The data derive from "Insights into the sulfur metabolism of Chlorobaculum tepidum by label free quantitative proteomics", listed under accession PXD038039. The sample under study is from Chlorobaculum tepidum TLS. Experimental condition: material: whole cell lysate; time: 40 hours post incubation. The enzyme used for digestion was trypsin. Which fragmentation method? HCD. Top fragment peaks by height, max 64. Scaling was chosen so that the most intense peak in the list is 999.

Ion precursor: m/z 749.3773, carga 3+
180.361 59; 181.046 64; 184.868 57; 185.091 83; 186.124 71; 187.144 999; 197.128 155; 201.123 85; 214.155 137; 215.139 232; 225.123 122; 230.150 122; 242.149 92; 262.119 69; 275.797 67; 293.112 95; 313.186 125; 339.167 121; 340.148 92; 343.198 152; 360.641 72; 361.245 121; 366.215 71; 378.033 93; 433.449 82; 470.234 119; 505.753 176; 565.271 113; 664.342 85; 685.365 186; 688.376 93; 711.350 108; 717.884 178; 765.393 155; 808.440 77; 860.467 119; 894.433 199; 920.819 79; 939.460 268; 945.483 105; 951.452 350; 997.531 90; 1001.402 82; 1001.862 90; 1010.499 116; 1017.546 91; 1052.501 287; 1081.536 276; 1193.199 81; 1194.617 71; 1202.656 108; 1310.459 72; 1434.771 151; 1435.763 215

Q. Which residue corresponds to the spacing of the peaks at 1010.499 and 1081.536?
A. The match is alanine (A): gap 71.037, residue mass 71.037.

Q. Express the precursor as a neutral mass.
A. 2245.110 Da, the result of (m/z minus 1.00728) times 3.

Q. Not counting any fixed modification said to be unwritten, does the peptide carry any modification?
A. Yes, report oxidation on M1.

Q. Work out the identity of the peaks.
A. 565.271 y4, 664.342 y5 +V, 765.393 y6 +T, 894.433 y7 +E, 951.452 y8 +G, 1052.501 y9 +T, 711.350 b6, 939.460 b8 +LD, 470.234 b8²⁺, 1010.499 b9 +A, 505.753 b9²⁺, 1081.536 b10 +A, 1194.617 b11 +L, 197.128 b2-CH4SO, 343.198 int. ALTG

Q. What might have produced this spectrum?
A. M(ox)IHVVDLDAALTGETVNFER
Confidence in the match: very strong, 99%

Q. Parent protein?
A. 1-(5-phosphoribosyl)-5-[(5-phosphoribosylamino)methylideneamino] imidazole-4-carboxamide isomerase (hisA, Q8KF55), residues 46 to 65.

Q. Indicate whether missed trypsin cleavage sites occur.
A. There are none.

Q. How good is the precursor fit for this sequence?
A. Computed m/z 749.3756, giving +2.3 ppm error.

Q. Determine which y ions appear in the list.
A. y4, y5, y6, y7, y8 and y9.